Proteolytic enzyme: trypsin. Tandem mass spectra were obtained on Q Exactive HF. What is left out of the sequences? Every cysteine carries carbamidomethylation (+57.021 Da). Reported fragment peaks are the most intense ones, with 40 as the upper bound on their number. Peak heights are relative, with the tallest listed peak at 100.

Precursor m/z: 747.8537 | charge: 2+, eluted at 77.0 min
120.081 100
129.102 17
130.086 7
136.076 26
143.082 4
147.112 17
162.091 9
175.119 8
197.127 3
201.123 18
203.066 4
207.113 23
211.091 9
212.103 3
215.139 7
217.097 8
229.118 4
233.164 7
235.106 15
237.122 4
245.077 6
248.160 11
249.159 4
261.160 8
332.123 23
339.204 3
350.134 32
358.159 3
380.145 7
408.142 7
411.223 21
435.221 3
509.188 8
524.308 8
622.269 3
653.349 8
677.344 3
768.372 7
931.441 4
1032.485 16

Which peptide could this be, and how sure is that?
FSDITYDEIYTK
Confidence in the match: near certain, 99%

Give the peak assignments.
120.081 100 immonium F
129.102 17 y1-H2O
130.086 7 y1-NH3
136.076 26 immonium Y
143.082 4 n/a
147.112 17 y1
162.091 9 n/a
175.119 8 n/a
197.127 3 internal IT-H2O
201.123 18 internal DI-CO
203.066 4 internal SD
207.113 23 a2
211.091 9 n/a
212.103 3 n/a
215.139 7 internal IT
217.097 8 b2-H2O
229.118 4 internal DI
233.164 7 n/a
235.106 15 b2
237.122 4 n/a
245.077 6 internal DE
248.160 11 y2
249.159 4 y2 isotope
261.160 8 n/a
332.123 23 b3-H2O
339.204 3 n/a
350.134 32 b3
358.159 3 internal DEI
380.145 7 internal TYD
408.142 7 internal YDE
411.223 21 y3
435.221 3 n/a
509.188 8 internal TYDE
524.308 8 y4
622.269 3 n/a
653.349 8 y5
677.344 3 n/a
768.372 7 y6
931.441 4 y7
1032.485 16 y8